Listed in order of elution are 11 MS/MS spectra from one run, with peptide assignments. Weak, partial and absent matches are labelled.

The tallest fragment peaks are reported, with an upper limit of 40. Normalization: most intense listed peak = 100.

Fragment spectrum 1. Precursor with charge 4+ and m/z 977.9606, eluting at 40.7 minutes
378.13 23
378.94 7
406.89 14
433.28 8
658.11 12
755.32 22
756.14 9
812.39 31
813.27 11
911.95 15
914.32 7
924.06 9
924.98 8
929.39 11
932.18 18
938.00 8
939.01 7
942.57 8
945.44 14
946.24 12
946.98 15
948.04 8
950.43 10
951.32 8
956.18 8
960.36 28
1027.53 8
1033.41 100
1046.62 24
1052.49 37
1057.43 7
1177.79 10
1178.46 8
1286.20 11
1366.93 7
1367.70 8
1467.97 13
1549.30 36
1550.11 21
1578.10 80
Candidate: [+229.1629]-PSYGSGYQSHQGQQQSYNQSQYSNYGPPQGK[+229.1629]
Confidence in the match: 0.90
Modified residues: a TMT 6/10/11-plex tag on the N-terminus and a TMT 6/10/11-plex tag on K31 | Molecular formula: C164[13C]8H248N46[15N]2O57 | Source protein: Interleukin enhancer binding factor 3, 90kDa (ILF3, A0A0B8RSR5)
Peak labels:
378.13 23 y5(2+)
378.94 7 ?
406.89 14 y6(2+)
433.28 8 y2
658.11 12 y4
755.32 22 y5
756.14 9 y5 iso1
812.39 31 y6
813.27 11 y6 iso1
911.95 15 ?
914.32 7 ?
924.06 9 ?
924.98 8 ?
929.39 11 ?
932.18 18 b15(2+)
938.00 8 ?
939.01 7 ?
942.57 8 ?
945.44 14 ?
946.24 12 ?
946.98 15 ?
948.04 8 ?
950.43 10 ?
951.32 8 ?
956.18 8 ?
960.36 28 ?
1027.53 8 ?
1033.41 100 ?
1046.62 24 ?
1052.49 37 b8-17
1057.43 7 ?
1177.79 10 b19(2+)
1178.46 8 ?
1286.20 11 ?
1366.93 7 b22(2+)
1367.70 8 ?
1467.97 13 ?
1549.30 36 b25(2+)
1550.11 21 ?
1578.10 80 b26(2+)

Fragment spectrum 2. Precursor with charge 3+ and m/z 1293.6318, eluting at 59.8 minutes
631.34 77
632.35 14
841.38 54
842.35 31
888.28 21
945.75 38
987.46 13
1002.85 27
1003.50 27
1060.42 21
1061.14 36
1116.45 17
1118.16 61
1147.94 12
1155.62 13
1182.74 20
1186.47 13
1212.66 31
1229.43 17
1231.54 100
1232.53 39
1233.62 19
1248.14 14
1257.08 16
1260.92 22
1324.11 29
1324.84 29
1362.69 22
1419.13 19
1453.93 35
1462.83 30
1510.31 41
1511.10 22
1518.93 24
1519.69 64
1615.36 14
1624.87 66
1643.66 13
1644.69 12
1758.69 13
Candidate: [+229.1629]-AEVTEEVEDGK[+229.1629]EDDDDEETENSLPIPASK[+229.1629] isolated at M+1
Confidence in the match: 0.99
Modified residues: a TMT 6/10/11-plex tag on the N-terminus, a TMT 6/10/11-plex tag on K11 and a TMT 6/10/11-plex tag on K29 | Molecular formula: C154[13C]12H264N35[15N]3O67
Peak labels:
631.34 77 y4
632.35 14 y4 iso1
841.38 54 y6
842.35 31 y6 iso1
888.28 21 b6
945.75 38 b13(2+)
987.46 13 b7
1002.85 27 b14(2+)
1003.50 27 ?
1060.42 21 b15(2+)
1061.14 36 ?
1116.45 17 b8
1118.16 61 b16(2+)
1147.94 12 ?
1155.62 13 y9
1182.74 20 b17(2+)
1186.47 13 ?
1212.66 31 ?
1229.43 17 ?
1231.54 100 b9
1232.53 39 b9 iso1
1233.62 19 ?
1248.14 14 ?
1257.08 16 ?
1260.92 22 ?
1324.11 29 y20(2+)
1324.84 29 ?
1362.69 22 ?
1419.13 19 b21(2+)
1453.93 35 ?
1462.83 30 b22(2+)
1510.31 41 b23-18(2+)
1511.10 22 ?
1518.93 24 b23(2+)
1519.69 64 ?
1615.36 14 b25-18(2+)
1624.87 66 y25(2+)
1643.66 13 y13
1644.69 12 y13 iso1
1758.69 13 y14

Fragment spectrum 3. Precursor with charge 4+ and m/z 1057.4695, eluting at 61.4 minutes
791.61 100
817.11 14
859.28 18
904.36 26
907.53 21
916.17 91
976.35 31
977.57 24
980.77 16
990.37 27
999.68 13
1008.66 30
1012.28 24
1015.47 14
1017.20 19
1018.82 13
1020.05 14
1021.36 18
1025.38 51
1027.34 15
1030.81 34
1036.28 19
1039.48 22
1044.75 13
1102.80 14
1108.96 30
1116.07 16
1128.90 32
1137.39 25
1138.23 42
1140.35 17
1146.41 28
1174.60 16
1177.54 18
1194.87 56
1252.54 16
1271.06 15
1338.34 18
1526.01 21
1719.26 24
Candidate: [+229.1629]-VYDESIQLDHEGTNPC[+57.0215]SVNN[+0.9840]GDC[+57.0215]SQLC[+57.0215]LPTSETTR
Confidence in the match: 0.40
Runners-up: [+229.1629]-VYDESIQLDHEGTNPC[+57.0215]SVN[+0.9840]NGDC[+57.0215]SQLC[+57.0215]LPTSETTR (0.15); [+229.1629]-VYDESIQLDHEGTN[+0.9840]PC[+57.0215]SVNNGDC[+57.0215]SQLC[+57.0215]LPTSETTR (0.05)
Too few site-determining ions to place the modification firmly.
Peak labels, assuming the first:
791.61 100 y7
817.11 14 ?
859.28 18 ?
904.36 26 y8
907.53 21 ?
916.17 91 b14(2+)
976.35 31 ?
977.57 24 ?
980.77 16 ?
990.37 27 ?
999.68 13 ?
1008.66 30 ?
1012.28 24 ?
1015.47 14 ?
1017.20 19 ?
1018.82 13 ?
1020.05 14 ?
1021.36 18 ?
1025.38 51 ?
1027.34 15 y18(2+)
1030.81 34 ?
1036.28 19 ?
1039.48 22 ?
1044.75 13 b16(2+)
1102.80 14 ?
1108.96 30 ?
1116.07 16 ?
1128.90 32 ?
1137.39 25 b18(2+)
1138.23 42 ?
1140.35 17 ?
1146.41 28 ?
1174.60 16 ?
1177.54 18 y10 or b8
1194.87 56 b19(2+)
1252.54 16 b20(2+)
1271.06 15 ?
1338.34 18 b22(2+)
1526.01 21 y27(2+) or b25(2+)
1719.26 24 ?

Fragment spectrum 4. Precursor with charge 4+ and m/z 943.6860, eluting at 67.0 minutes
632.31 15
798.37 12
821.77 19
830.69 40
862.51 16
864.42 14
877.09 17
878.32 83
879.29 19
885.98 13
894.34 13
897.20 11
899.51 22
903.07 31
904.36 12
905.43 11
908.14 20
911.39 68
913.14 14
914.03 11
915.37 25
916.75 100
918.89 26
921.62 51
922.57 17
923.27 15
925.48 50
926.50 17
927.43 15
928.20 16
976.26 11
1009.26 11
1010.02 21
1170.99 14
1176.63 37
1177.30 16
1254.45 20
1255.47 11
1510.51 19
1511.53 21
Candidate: [+229.1629]-LEEGVASDEEAAEEEAEPGSGPPPPEPDGSPAAVPQ isolated at M+1
Confidence in the match: 0.60
Runners-up: [+229.1629]-C[+57.0215]LPFFNDRPWRRATAESASEC[+57.0215]LPC[+57.0215]DC[+57.0215]NGR (0.15)
More than one sequence is compatible with the scan.
Peak labels, assuming the first:
632.31 15 ?
798.37 12 ?
821.77 19 ?
830.69 40 ?
862.51 16 ?
864.42 14 ?
877.09 17 ?
878.32 83 ?
879.29 19 ?
885.98 13 ?
894.34 13 ?
897.20 11 ?
899.51 22 ?
903.07 31 ?
904.36 12 ?
905.43 11 ?
908.14 20 ?
911.39 68 ?
913.14 14 ?
914.03 11 ?
915.37 25 b7
916.75 100 ?
918.89 26 ?
921.62 51 ?
922.57 17 ?
923.27 15 ?
925.48 50 ?
926.50 17 ?
927.43 15 ?
928.20 16 ?
976.26 11 ?
1009.26 11 ?
1010.02 21 ?
1170.99 14 ?
1176.63 37 ?
1177.30 16 ?
1254.45 20 ?
1255.47 11 ?
1510.51 19 ?
1511.53 21 ?

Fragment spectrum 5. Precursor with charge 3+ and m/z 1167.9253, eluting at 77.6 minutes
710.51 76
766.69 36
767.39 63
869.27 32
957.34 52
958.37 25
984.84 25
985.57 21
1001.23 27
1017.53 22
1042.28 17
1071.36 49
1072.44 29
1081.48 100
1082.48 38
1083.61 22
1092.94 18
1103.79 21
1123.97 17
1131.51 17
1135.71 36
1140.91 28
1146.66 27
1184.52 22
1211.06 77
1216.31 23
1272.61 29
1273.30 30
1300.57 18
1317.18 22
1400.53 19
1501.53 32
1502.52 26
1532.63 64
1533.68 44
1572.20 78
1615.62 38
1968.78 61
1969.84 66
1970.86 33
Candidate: [+229.1629]-M[+15.9949]QHLNPDPQLIPEQ[+0.9840]ITTDINPEC[+57.0215]LVSPR
Confidence in the match: 0.40
Runners-up: [+229.1629]-M[+15.9949]QHLNPDPQ[+0.9840]LIPEQITTDINPEC[+57.0215]LVSPR (0.20); [+229.1629]-M[+15.9949]QHLNPDPQLIPEQITTDIN[+0.9840]PEC[+57.0215]LVSPR (0.10); [+229.1629]-M[+15.9949]QHLN[+0.9840]PDPQLIPEQITTDINPEC[+57.0215]LVSPR (0.05)
Too few site-determining ions to place the modification firmly.
Peak labels, assuming the first:
710.51 76 b10(2+)
766.69 36 b11(2+)
767.39 63 ?
869.27 32 b5
957.34 52 y8
958.37 25 y8 iso1
984.84 25 ?
985.57 21 y17(2+)
1001.23 27 b15(2+)
1017.53 22 ?
1042.28 17 y18(2+) or b16-18(2+)
1071.36 49 y9
1072.44 29 y9 iso1
1081.48 100 b7
1082.48 38 b7 iso1
1083.61 22 ?
1092.94 18 b17-18(2+)
1103.79 21 ?
1123.97 17 ?
1131.51 17 ?
1135.71 36 ?
1140.91 28 ?
1146.66 27 ?
1184.52 22 y10
1211.06 77 y21(2+)
1216.31 23 b19(2+)
1272.61 29 ?
1273.30 30 b20(2+)
1300.57 18 ?
1317.18 22 y23(2+)
1400.53 19 y12
1501.53 32 y13
1502.52 26 y13 iso1
1532.63 64 b11
1533.68 44 b11 iso1
1572.20 78 b25(2+)
1615.62 38 b26(2+)
1968.78 61 ?
1969.84 66 ?
1970.86 33 ?

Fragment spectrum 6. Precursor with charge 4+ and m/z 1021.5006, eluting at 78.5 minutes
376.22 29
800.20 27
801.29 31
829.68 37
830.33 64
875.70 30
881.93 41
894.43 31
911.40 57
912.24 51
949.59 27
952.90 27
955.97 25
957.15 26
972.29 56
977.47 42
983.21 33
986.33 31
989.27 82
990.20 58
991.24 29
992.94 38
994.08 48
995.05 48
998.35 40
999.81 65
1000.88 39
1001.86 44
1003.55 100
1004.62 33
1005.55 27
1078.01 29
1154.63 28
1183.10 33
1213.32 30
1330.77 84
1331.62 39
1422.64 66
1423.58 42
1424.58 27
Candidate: [+229.1629]-EPGVDALPELGDPPPQ[+0.9840]GPVSLEPPVAAESTEEGADTER
Confidence in the match: 0.25
Runners-up: [+229.1629]-EPGVDALPELGDPPPQGPVSLEPPVAAESTEEGADTER isolated at M+1 (0.05)
Peak labels, assuming the first:
376.22 29 ?
800.20 27 ?
801.29 31 ?
829.68 37 ?
830.33 64 ?
875.70 30 ?
881.93 41 ?
894.43 31 ?
911.40 57 b7
912.24 51 ?
949.59 27 ?
952.90 27 ?
955.97 25 ?
957.15 26 ?
972.29 56 ?
977.47 42 ?
983.21 33 ?
986.33 31 ?
989.27 82 ?
990.20 58 ?
991.24 29 ?
992.94 38 ?
994.08 48 ?
995.05 48 ?
998.35 40 ?
999.81 65 ?
1000.88 39 ?
1001.86 44 ?
1003.55 100 ?
1004.62 33 ?
1005.55 27 ?
1078.01 29 ?
1154.63 28 ?
1183.10 33 ?
1213.32 30 b22(2+)
1330.77 84 ?
1331.62 39 ?
1422.64 66 b12
1423.58 42 b12 iso1
1424.58 27 ?

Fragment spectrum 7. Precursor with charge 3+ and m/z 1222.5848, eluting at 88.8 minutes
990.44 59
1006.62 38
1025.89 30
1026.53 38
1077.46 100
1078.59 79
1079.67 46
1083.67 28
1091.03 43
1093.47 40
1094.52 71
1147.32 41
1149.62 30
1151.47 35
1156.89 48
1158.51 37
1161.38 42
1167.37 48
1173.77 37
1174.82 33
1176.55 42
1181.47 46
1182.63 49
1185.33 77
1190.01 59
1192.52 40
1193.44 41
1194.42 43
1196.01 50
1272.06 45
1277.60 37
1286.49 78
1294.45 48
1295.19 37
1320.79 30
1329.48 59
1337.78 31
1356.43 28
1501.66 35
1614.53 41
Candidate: [+229.1629]-VFAWGMGTN[+0.9840]YQLGTGQEEDAWSPVEM[+15.9949]TGK[+229.1629] isolated at M+1
Confidence in the match: 0.30
Runners-up: [+229.1629]-VFAWGMGTNYQLGTGQEEDAWSPVEM[+15.9949]TGK[+229.1629] isolated at M+2 (0.10); [+229.1629]-VFAWGMGTNYQLGTGQ[+0.9840]EEDAWSPVEM[+15.9949]TGK[+229.1629] isolated at M+1 (0.05); [+229.1629]-VFAWGM[+15.9949]GTNYQLGTGQEEDAWSPVEMTGK[+229.1629] isolated at M+2 (0.05)
Peak labels, assuming the first:
990.44 59 ?
1006.62 38 y7
1025.89 30 y17-17(2+)
1026.53 38 ?
1077.46 100 ?
1078.59 79 ?
1079.67 46 ?
1083.67 28 ?
1091.03 43 ?
1093.47 40 y8
1094.52 71 ?
1147.32 41 ?
1149.62 30 ?
1151.47 35 ?
1156.89 48 ?
1158.51 37 ?
1161.38 42 ?
1167.37 48 ?
1173.77 37 ?
1174.82 33 ?
1176.55 42 ?
1181.47 46 ?
1182.63 49 ?
1185.33 77 ?
1190.01 59 ?
1192.52 40 ?
1193.44 41 b20(2+)
1194.42 43 b9
1196.01 50 ?
1272.06 45 ?
1277.60 37 ?
1286.49 78 b21(2+)
1294.45 48 ?
1295.19 37 ?
1320.79 30 ?
1329.48 59 ?
1337.78 31 ?
1356.43 28 ?
1501.66 35 ?
1614.53 41 ?

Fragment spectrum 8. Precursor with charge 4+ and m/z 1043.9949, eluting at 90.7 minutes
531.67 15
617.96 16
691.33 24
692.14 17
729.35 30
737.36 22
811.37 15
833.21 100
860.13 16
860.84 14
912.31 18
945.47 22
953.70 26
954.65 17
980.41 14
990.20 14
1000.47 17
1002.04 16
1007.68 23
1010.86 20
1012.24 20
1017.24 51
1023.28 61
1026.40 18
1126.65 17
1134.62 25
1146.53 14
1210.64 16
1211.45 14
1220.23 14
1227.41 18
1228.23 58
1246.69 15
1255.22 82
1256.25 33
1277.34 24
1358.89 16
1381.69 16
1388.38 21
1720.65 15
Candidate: [+229.1629]-FENYEGSSSNLYVWNDMNEPSVFN[+0.9840]GPEVTM[+15.9949]LK[+229.1629]
Confidence in the match: 0.85
Modified residues: a TMT 6/10/11-plex tag on the N-terminus, deamidation on N24, oxidation on M30 and a TMT 6/10/11-plex tag on K32 | Molecular formula: C180[13C]8H276N40[15N]2O61S2
Peak labels:
531.67 15 ?
617.96 16 y9(2+)
691.33 24 y10(2+)
692.14 17 ?
729.35 30 b11(2+)
737.36 22 y4
811.37 15 ?
833.21 100 y13(2+)
860.13 16 ?
860.84 14 ?
912.31 18 b5
945.47 22 ?
953.70 26 ?
954.65 17 ?
980.41 14 ?
990.20 14 ?
1000.47 17 ?
1002.04 16 ?
1007.68 23 ?
1010.86 20 ?
1012.24 20 ?
1017.24 51 ?
1023.28 61 ?
1026.40 18 ?
1126.65 17 ?
1134.62 25 y18(2+)
1146.53 14 ?
1210.64 16 ?
1211.45 14 ?
1220.23 14 ?
1227.41 18 y19(2+)
1228.23 58 ?
1246.69 15 ?
1255.22 82 b19(2+)
1256.25 33 ?
1277.34 24 y20(2+)
1358.89 16 y21(2+)
1381.69 16 y10
1388.38 21 ?
1720.65 15 ?

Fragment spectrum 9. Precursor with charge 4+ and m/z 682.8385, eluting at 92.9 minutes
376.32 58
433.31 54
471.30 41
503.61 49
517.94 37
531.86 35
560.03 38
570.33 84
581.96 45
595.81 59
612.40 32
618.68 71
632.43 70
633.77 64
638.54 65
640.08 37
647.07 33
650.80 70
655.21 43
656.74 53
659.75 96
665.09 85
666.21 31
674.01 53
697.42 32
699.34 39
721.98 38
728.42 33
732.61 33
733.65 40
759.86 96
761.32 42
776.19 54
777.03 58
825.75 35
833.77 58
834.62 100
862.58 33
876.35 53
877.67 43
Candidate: [+229.1629]-N[+0.9840]GMVEDWDSFQAILDHTYK[+229.1629]
Confidence in the match: 0.95
Modified residues: a TMT 6/10/11-plex tag on the N-terminus, deamidation on N1 and a TMT 6/10/11-plex tag on K19 | Molecular formula: C117[13C]8H184N26[15N]2O38S
Peak labels:
376.32 58 y1
433.31 54 ?
471.30 41 ?
503.61 49 ?
517.94 37 ?
531.86 35 ?
560.03 38 ?
570.33 84 ?
581.96 45 ?
595.81 59 ?
612.40 32 ?
618.68 71 ?
632.43 70 ?
633.77 64 ?
638.54 65 ?
640.08 37 ?
647.07 33 ?
650.80 70 ?
655.21 43 ?
656.74 53 ?
659.75 96 ?
665.09 85 ?
666.21 31 ?
674.01 53 ?
697.42 32 ?
699.34 39 ?
721.98 38 ?
728.42 33 ?
732.61 33 ?
733.65 40 ?
759.86 96 ?
761.32 42 b5
776.19 54 ?
777.03 58 ?
825.75 35 ?
833.77 58 y12(2+)
834.62 100 ?
862.58 33 b13(2+)
876.35 53 b6
877.67 43 ?

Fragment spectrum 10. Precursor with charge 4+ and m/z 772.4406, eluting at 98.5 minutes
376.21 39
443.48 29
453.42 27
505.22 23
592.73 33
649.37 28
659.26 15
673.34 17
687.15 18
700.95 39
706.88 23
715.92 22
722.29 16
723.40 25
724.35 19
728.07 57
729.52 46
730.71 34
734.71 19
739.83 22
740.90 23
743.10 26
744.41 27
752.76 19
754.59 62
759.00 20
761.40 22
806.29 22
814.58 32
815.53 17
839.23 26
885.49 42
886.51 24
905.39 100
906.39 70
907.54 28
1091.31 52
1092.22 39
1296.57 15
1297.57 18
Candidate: [+229.1629]-SYAVVGVPPDIMGIGPAYAIPVALEK[+229.1629] isolated at M+1
Confidence in the match: 0.90
Modified residues: a TMT 6/10/11-plex tag on the N-terminus and a TMT 6/10/11-plex tag on K26 | Molecular formula: C139[13C]8H235N29[15N]2O38S
Peak labels:
376.21 39 y1
443.48 29 y6(2+)
453.42 27 b7(2+)
505.22 23 y2
592.73 33 ?
649.37 28 ?
659.26 15 ?
673.34 17 ?
687.15 18 ?
700.95 39 y11(2+)
706.88 23 ?
715.92 22 ?
722.29 16 ?
723.40 25 ?
724.35 19 ?
728.07 57 ?
729.52 46 y12(2+)
730.71 34 ?
734.71 19 ?
739.83 22 ?
740.90 23 ?
743.10 26 ?
744.41 27 ?
752.76 19 ?
754.59 62 ?
759.00 20 ?
761.40 22 ?
806.29 22 ?
814.58 32 y14(2+)
815.53 17 ?
839.23 26 ?
885.49 42 y6
886.51 24 y6 iso1
905.39 100 b7
906.39 70 b7 iso1
907.54 28 ?
1091.31 52 y19(2+)
1092.22 39 ?
1296.57 15 ?
1297.57 18 ?

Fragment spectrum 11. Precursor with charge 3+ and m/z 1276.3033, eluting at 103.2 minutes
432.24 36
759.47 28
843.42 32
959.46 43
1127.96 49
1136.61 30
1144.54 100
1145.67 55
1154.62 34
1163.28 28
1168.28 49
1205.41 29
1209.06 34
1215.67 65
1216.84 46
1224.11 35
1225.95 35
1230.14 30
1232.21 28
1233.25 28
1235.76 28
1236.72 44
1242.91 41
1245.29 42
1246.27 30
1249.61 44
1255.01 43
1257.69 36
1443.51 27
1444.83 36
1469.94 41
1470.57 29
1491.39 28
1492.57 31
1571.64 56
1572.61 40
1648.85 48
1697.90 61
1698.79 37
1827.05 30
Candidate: [+229.1629]-ASGATILSTLANLEGEETFEASM[+15.9949]LGQAEEVVQER isolated at M+1
Confidence in the match: 0.85
Modified residues: a TMT 6/10/11-plex tag on the N-terminus and oxidation on M23 | Molecular formula: C159[13C]4H266N41[15N]O61S
Peak labels:
432.24 36 y3
759.47 28 y6
843.42 32 b7
959.46 43 y8
1127.96 49 y20(2+)
1136.61 30 ?
1144.54 100 y10
1145.67 55 y10 iso1
1154.62 34 ?
1163.28 28 ?
1168.28 49 b21(2+)
1205.41 29 ?
1209.06 34 ?
1215.67 65 b11
1216.84 46 b11 iso1
1224.11 35 ?
1225.95 35 ?
1230.14 30 ?
1232.21 28 ?
1233.25 28 ?
1235.76 28 ?
1236.72 44 ?
1242.91 41 ?
1245.29 42 ?
1246.27 30 ?
1249.61 44 ?
1255.01 43 ?
1257.69 36 y11
1443.51 27 ?
1444.83 36 ?
1469.94 41 b27(2+)
1470.57 29 ?
1491.39 28 ?
1492.57 31 y27(2+)
1571.64 56 ?
1572.61 40 ?
1648.85 48 ?
1697.90 61 b31(2+)
1698.79 37 ?
1827.05 30 ?

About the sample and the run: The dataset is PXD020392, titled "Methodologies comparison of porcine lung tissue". Sampled organism(s): Sus scrofa domesticus. Sample conditions: material: lung tissue; tmt mix: control and hydrogen sulfide inhalation lung samples; fraction: fraction 4. Digested with trypsin. Mass spectrometer Orbitrap Fusion Lumos, fragmentation CID. Fragment tolerance: 0.5 m/z.